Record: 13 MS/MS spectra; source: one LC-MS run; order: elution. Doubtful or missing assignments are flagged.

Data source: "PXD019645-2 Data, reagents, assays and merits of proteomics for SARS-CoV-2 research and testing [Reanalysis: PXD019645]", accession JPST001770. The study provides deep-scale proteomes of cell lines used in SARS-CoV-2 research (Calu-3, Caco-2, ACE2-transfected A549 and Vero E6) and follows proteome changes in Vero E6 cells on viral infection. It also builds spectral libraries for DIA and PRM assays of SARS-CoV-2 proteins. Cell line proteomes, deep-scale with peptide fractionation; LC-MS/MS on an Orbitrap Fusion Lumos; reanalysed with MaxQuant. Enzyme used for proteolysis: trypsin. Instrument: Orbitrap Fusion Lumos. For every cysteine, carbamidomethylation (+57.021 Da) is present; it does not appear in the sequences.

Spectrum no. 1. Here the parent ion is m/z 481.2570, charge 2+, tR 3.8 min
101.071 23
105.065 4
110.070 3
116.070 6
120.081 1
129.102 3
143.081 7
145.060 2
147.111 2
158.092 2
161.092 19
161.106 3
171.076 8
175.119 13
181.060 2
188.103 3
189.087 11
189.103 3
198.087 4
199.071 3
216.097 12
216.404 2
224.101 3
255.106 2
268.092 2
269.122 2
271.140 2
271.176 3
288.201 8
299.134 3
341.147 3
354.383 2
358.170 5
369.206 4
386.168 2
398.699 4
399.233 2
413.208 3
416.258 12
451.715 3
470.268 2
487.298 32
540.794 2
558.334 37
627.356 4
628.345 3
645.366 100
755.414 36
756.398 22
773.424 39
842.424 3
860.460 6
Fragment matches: 175.119 y1+ +R, 288.201 y2+ +L, 416.258 y3+ +Q, 487.298 y4+ +A, 558.334 y5+ +A, 645.366 y6+ +S, 773.424 y7+ +Q, 860.460 y8+ +S, 189.087 b2+ +TS, 158.092 y1-NH3+, 271.176 y2-NH3+, 399.233 y3-NH3+, 470.268 y4-NH3+, 627.356 y6-H2O+, 628.345 y6-NH3+, 755.414 y7-H2O+, 756.398 y7-NH3+, 171.076 b2-H2O+, 299.134 b3-H2O+, 386.168 b4-H2O+, 161.092 a2+, 143.081 int. AA, 188.103 int. SQ-CO, 198.087 int. SQ-H2O, 216.097 int. SQ, 271.140 int. AAQ, 358.170 int. QSAA, 101.071 imm(Q)
Assignment: TSQSAAQLR
Reliability: firm, 99%
Mods: none; Theoretical neutral mass: 960.4989 Da; Error: +0.6 ppm; Share of listed intensity explained: 86%; Observed mass: 960.499 Da

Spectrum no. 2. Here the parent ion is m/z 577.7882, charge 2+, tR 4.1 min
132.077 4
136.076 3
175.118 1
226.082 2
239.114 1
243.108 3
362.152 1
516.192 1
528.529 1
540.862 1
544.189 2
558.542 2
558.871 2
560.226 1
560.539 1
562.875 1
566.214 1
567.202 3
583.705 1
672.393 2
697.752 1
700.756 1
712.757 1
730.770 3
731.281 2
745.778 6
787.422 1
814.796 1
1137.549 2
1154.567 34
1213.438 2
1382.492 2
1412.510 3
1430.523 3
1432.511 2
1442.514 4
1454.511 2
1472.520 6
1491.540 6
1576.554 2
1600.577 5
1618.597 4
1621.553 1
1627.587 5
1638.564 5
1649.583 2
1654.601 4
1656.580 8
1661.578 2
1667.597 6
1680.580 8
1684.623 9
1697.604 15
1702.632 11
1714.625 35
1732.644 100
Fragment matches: 175.118 y1+ +R, 672.393 y5+, 787.422 y6+ +D, 239.114 b2+ +TH, 1154.567 precursor+
Assignment: THEDRPFPR
Reliability: good, 90%
Mods: none; Theoretical neutral mass: 1153.5629 Da; Error: -0.9 ppm; Share of listed intensity explained: 11%; Observed mass: 1153.562 Da

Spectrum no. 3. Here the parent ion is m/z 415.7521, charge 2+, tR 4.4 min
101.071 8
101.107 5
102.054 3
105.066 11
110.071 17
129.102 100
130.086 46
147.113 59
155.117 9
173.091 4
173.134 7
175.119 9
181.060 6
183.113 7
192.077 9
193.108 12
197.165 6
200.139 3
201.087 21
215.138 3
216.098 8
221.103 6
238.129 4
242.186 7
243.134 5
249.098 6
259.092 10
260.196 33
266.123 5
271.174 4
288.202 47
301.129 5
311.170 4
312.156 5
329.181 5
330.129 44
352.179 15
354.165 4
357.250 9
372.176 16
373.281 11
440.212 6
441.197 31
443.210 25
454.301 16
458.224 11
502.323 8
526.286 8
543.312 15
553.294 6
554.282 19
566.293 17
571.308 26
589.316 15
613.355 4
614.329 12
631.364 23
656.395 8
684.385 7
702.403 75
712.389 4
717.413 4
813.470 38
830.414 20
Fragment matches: 147.113 y1+ +K, 260.196 y2+ +L, 373.281 y3+ +I, 502.323 y4+ +E, 631.364 y5+ +E, 702.403 y6+ +A, 200.139 b2+ +KA, 329.181 b3+ +E, 458.224 b4+ +E, 571.308 b5+ +I, 684.385 b6+ +L, 129.102 y1-H2O+, 130.086 y1-NH3+, 242.186 y2-H2O+, 613.355 y5-H2O+, 183.113 b2-NH3+, 311.170 b3-H2O+, 312.156 b3-NH3+, 440.212 b4-H2O+, 441.197 b4-NH3+, 221.103 b4-NH3++, 553.294 b5-H2O+, 554.282 b5-NH3+, 101.107 a1+, 543.312 a5+, 656.395 a6+, 173.091 int. AE-CO, 201.087 int. AE, 215.138 int. EI-CO, 243.134 int. EI, 259.092 int. EE, 330.129 int. AEE, 354.165 int. EEI-H2O, 372.176 int. EEI, 443.210 int. AEEI, 102.054 imm(E)
Assignment: KAEEILK
Reliability: fair, 80%
Could also be: KAEELLK - speculative, 20%
Observed mass: 829.490 Da

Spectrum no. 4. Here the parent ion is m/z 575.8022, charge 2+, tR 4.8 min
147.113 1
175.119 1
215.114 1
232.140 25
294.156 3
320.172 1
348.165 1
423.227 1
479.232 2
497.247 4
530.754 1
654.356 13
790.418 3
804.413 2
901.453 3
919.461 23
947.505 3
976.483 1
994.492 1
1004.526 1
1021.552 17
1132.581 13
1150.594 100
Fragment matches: 175.119 y1+ +R, 232.140 y2+ +G, 654.356 y6+, 1021.552 y10+, 497.247 b5+, 919.461 b9+, 976.483 b10+ +G, 215.114 y2-NH3+, 947.505 y9-NH3+, 1004.526 y10-NH3+, 479.232 b5-H2O+, 901.453 b9-H2O+, 1150.594 precursor+
Assignment: EGPGRPPLDGR
Reliability: good, 90%
Mods: none; Theoretical neutral mass: 1149.5891 Da; Error: +0.7 ppm; Share of listed intensity explained: 88%; Observed mass: 1149.590 Da

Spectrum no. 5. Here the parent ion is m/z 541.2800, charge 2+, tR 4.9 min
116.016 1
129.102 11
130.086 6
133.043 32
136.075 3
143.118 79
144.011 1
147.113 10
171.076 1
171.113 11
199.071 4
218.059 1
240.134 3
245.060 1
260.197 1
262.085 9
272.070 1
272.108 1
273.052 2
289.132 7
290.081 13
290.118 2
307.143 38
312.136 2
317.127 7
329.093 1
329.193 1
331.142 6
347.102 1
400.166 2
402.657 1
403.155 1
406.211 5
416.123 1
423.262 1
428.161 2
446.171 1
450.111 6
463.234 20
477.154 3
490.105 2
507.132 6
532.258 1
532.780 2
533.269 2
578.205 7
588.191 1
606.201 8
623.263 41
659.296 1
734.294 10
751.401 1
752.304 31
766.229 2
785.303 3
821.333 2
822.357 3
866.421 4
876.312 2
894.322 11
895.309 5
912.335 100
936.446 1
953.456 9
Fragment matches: 147.113 y1+ +K, 260.197 y2+ +L, 423.262 y3+ +Y, 751.401 y6+ +AEQ, 866.421 y7+ +D, 953.456 y8+ +S, 659.296 b6+, 822.357 b7+ +Y, 129.102 y1-H2O+, 130.086 y1-NH3+, 936.446 y8-NH3+, 136.075 imm(Y)
Assignment: KSDAEQYLK
Reliability: good, 90%
Mods: none; Theoretical neutral mass: 1080.5451 Da; Error: +0.3 ppm; Share of listed intensity explained: 9%; Observed mass: 1080.545 Da

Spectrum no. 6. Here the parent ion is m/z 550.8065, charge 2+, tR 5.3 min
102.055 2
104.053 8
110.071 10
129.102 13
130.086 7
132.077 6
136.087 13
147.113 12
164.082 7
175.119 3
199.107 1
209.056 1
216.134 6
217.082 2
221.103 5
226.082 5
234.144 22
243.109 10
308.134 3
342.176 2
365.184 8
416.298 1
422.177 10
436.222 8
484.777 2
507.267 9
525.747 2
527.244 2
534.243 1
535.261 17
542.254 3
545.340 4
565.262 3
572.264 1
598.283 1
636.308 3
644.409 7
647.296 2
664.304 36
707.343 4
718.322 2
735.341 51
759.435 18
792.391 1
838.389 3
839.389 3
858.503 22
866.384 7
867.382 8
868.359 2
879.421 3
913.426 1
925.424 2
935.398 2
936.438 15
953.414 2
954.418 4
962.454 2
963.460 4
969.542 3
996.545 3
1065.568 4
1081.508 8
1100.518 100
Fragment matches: 175.119 y1+ +R, 416.298 y3+ +IK, 545.340 y4+ +E, 644.409 y5+ +V, 759.435 y6+ +D, 858.503 y7+ +V, 243.109 b2+ +NQ, 342.176 b3+ +V, 969.542 y8-NH3+, 484.777 y8-H2O++, 226.082 b2-NH3+, 102.055 imm(E)
Assignment: NQVDVEIKR
Reliability: good, 90%
Mods: none; Theoretical neutral mass: 1099.5986 Da; Error: -0.1 ppm; Share of listed intensity explained: 15%; Observed mass: 1099.598 Da

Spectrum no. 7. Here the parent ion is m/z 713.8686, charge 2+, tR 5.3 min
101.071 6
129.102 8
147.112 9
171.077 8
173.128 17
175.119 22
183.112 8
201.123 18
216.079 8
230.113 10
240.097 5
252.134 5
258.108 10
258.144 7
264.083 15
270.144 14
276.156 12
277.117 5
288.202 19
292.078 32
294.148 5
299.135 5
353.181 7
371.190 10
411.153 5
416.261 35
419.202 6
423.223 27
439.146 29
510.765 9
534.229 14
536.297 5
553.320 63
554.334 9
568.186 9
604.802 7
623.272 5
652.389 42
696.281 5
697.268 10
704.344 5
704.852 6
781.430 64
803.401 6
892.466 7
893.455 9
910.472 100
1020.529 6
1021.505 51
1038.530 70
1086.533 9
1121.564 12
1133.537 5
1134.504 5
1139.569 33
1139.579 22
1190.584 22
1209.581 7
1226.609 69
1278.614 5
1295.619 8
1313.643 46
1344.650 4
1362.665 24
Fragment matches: 175.119 y1+ +R, 288.202 y2+ +L, 416.261 y3+ +Q, 553.320 y4+ +H, 652.389 y5+ +V, 781.430 y6+ +E, 910.472 y7+ +E, 1038.530 y8+ +Q, 1139.579 y9+ +T, 1226.609 y10+ +S, 1313.643 y11+ +S, 201.123 b2+ +LS, 536.297 y4-NH3+, 892.466 y7-H2O+, 1020.529 y8-H2O+, 1021.505 y8-NH3+, 510.765 y8-H2O++, 1121.564 y9-H2O+, 1209.581 y10-NH3+, 604.802 y10-H2O++, 183.112 b2-H2O+, 270.144 b3-H2O+, 371.190 b4-H2O+, 173.128 a2+, 230.113 int. TQ, 240.097 int. QE-H2O, 258.108 int. QE, 101.071 imm(Q)
Assignment: LSSTQEEVHQLR
Reliability: firm, 99%
Mods: none; Theoretical neutral mass: 1425.7212 Da; Error: +1.0 ppm; Share of listed intensity explained: 66%; Observed mass: 1425.723 Da

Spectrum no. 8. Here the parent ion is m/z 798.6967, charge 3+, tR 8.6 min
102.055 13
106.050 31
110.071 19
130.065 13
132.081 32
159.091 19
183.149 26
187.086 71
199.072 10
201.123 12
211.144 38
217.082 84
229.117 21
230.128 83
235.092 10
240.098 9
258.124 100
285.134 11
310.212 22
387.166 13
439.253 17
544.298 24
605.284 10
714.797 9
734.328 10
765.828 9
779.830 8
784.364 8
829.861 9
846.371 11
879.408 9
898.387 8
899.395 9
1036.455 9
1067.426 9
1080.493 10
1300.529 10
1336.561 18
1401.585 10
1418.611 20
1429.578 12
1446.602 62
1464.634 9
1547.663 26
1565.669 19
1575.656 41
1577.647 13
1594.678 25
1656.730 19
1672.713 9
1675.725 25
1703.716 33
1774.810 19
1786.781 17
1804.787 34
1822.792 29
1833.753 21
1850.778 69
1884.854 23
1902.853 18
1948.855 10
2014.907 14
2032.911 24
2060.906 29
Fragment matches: 106.050 y1+ +S, 235.092 y2+ +E, 544.298 y5+ +PLV, 258.124 b2+ +AW, 387.166 b3+ +E, 1067.426 b9+, 1703.716 b14+, 1850.778 b15+ +F, 2060.906 b17+ +PL, 1080.493 b18++ +V, 217.082 y2-H2O+, 1833.753 b15-NH3+, 230.128 a2+, 1675.725 a14+, 1822.792 a15+, 310.212 int. PLV, 439.253 int. PLVE, 102.055 imm(E), 110.071 imm(H), 159.091 imm(W)
Assignment: AWEQGQDHDKENQHFPLVES
Reliability: good, 90%
Mods: none; Theoretical neutral mass: 2393.0673 Da; Error: +0.4 ppm; Share of listed intensity explained: 45%; Observed mass: 2393.068 Da

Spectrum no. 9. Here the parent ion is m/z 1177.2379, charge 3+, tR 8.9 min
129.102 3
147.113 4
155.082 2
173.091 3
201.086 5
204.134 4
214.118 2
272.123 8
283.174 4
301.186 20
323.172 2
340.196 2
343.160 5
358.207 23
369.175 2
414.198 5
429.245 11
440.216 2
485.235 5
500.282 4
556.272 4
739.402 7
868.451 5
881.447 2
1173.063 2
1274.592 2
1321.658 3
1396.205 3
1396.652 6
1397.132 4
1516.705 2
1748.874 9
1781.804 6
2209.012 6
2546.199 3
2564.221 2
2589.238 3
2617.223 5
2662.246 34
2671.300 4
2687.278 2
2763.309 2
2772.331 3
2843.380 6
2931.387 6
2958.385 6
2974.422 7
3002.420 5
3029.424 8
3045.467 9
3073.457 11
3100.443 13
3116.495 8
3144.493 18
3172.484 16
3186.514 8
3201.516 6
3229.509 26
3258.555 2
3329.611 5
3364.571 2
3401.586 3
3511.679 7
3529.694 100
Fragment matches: 147.113 y1+ +K, 204.134 y2+ +G, 301.186 y3+ +P, 358.207 y4+ +G, 429.245 y5+ +A, 500.282 y6+ +A, 739.402 y9+ +PAA, 868.451 y10+ +E, 1748.874 y18+, 2671.300 y27+, 2772.331 y28+ +T, 2843.380 y29+ +A, 2974.422 y30+ +M, 3045.467 y31+ +A, 3116.495 y32+ +A, 3258.555 y34+ +AA, 3329.611 y35+ +A, 201.086 b2+ +AE, 272.123 b3+ +A, 343.160 b4+ +A, 414.198 b5+ +A, 485.235 b6+ +A, 556.272 b7+ +A, 1781.804 b19+, 2209.012 b23+, 2662.246 b27+, 3172.484 b33+, 3229.509 b34+ +G, 129.102 y1-H2O+, 283.174 y3-H2O+, 340.196 y4-H2O+, 173.091 a2+, 3144.493 a33+, 3201.516 a34+, 3529.694 precursor+, 155.082 int. PG, 214.118 int. AAA, 369.175 int. EPAA
Assignment: AEAAAAAMATPARPGEAEDAAERPLQDEPAAAAGPGK
Reliability: firm, 99%
Mods: none; Theoretical neutral mass: 3528.6903 Da; Error: +0.4 ppm; Share of listed intensity explained: 78%; Observed mass: 3528.692 Da

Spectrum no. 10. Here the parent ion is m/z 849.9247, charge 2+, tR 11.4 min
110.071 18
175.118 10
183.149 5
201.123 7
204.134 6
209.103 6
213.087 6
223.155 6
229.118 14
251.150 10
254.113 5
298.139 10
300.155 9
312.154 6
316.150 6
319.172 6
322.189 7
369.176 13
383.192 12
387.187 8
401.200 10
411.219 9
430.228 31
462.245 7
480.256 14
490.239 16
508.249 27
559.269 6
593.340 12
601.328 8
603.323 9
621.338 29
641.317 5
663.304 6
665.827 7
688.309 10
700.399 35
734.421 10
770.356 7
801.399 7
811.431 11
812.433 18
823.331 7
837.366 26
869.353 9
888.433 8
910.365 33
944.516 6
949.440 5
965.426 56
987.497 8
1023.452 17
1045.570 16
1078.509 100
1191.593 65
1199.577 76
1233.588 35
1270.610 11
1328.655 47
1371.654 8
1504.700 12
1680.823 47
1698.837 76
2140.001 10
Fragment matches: 175.118 y1+ +R, 837.366 y8+, 965.426 y9+ +Q, 1078.509 y10+ +I, 1191.593 y11+ +L, 1328.655 y12+ +H, 300.155 b3+ +EGL, 508.249 b5+ +AH, 621.338 b6+ +L, 734.421 b7+ +I, 490.239 b5-H2O+, 603.323 b6-H2O+, 480.256 a5+, 593.340 a6+, 1698.837 precursor+, 322.189 int. LAH, 110.071 imm(H)
Assignment: EGLAHLIQSCGLGGMR
Reliability: good, 90%
Mods: only the fixed ones; Theoretical neutral mass: 1697.8341 Da; Error: +0.4 ppm; Share of listed intensity explained: 47%; Observed mass: 1697.835 Da
Looks chimeric with: KGVSASAVPFTPSSPLLSCSQEGSR (3+), giving 319.172 y3+, 601.328 b7+, 663.304 y6+, 700.399 b8+, 823.331 y7+, 910.365 y8+, 944.516 b10+, 1023.452 y9+, 1045.570 b11+, 1233.588 y11+, 1504.700 y14+

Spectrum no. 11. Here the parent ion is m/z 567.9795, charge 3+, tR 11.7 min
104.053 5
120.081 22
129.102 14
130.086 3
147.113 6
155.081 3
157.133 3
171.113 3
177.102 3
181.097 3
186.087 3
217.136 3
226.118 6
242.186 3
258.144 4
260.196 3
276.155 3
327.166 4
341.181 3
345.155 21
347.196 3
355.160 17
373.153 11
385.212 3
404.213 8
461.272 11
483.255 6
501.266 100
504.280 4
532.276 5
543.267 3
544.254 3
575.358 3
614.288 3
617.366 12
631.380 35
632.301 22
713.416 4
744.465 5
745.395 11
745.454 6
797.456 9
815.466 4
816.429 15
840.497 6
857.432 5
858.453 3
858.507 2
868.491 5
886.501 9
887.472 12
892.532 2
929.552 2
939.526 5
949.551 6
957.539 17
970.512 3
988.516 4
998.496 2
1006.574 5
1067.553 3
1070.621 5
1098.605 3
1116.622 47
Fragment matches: 147.113 y1+ +K, 276.155 y2+ +E, 347.196 y3+ +A, 404.213 y4+ +G, 501.266 y5+ +P, 632.301 y6+ +M, 745.395 y7+ +L, 816.429 y8+ +A, 887.472 y9+ +A, 988.516 y10+ +T, 242.186 b2+ +LK, 617.366 b5+ +EVF, 815.466 b7+ +PT, 886.501 b8+ +A, 957.539 b9+ +A, 1070.621 b10+ +L, 129.102 y1-H2O+, 130.086 y1-NH3+, 258.144 y2-H2O+, 483.255 y5-H2O+, 1067.553 y11-H2O+, 797.456 b7-H2O+, 868.491 b8-H2O+, 939.526 b9-H2O+, 858.507 a8+, 155.081 int. PG, 226.118 int. PGA, 341.181 int. PTAA, 355.160 int. PGAE, 504.280 int. KEVF, 104.053 imm(M), 120.081 imm(F)
Assignment: LKEVFPTAALMPGAEK
Reliability: firm, 99%
Mods: none; Theoretical neutral mass: 1700.9171 Da; Error: -0.3 ppm; Share of listed intensity explained: 61%; Observed mass: 1700.917 Da

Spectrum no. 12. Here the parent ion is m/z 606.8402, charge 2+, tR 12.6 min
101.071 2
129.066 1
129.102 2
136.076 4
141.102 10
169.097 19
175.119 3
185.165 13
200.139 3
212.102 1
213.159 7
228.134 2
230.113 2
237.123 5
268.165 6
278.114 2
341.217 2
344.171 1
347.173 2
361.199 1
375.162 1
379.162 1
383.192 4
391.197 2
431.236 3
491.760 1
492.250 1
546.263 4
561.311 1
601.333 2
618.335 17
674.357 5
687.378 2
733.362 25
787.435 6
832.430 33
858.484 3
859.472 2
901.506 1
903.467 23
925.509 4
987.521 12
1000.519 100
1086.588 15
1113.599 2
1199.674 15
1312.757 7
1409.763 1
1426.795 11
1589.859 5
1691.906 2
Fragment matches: 175.119 y1+ +R, 361.199 y2+ +W, 561.311 y4+ +SI, 618.335 y5+ +G, 733.362 y6+ +D, 832.430 y7+ +V, 903.467 y8+ +A, 1000.519 y9+ +P, 1113.599 y10+ +L, 213.159 b2+ +VL, 344.171 y2-NH3+, 491.760 y9-H2O++, 492.250 y9-NH3++, 185.165 a2+, 141.102 int. PA-CO, 169.097 int. PA, 268.165 int. PAV, 383.192 int. PAVD
Assignment: VLPAVDGSIWR
Reliability: firm, 99%
Mods: none; Theoretical neutral mass: 1211.6663 Da; Error: -0.3 ppm; Share of listed intensity explained: 67%; Observed mass: 1211.666 Da

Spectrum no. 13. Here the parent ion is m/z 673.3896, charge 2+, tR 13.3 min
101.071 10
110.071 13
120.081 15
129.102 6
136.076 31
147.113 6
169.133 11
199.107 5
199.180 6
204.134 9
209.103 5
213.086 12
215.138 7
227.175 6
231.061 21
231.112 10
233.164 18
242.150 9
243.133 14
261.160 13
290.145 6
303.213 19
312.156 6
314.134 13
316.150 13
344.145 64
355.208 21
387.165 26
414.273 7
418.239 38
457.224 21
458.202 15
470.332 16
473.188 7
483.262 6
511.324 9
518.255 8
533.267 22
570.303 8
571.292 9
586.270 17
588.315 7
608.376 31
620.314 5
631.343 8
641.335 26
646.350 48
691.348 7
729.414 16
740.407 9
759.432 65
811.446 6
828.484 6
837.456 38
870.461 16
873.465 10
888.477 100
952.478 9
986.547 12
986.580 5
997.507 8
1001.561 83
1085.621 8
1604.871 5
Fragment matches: 147.113 y1+ +K, 470.332 y4+ +PLI, 729.414 y7+ +GSD, 828.484 y8+ +V, 986.547 y10+ +GT, 1085.621 y11+ +V, 261.160 b2+ +FL, 129.102 y1-H2O+, 233.164 a2+, 120.081 imm(F)
Assignment: FLVGTVGSDPLIK
Reliability: good, 90%
Mods: none; Theoretical neutral mass: 1344.7653 Da; Error: -0.5 ppm; Share of listed intensity explained: 10%; Observed mass: 1344.765 Da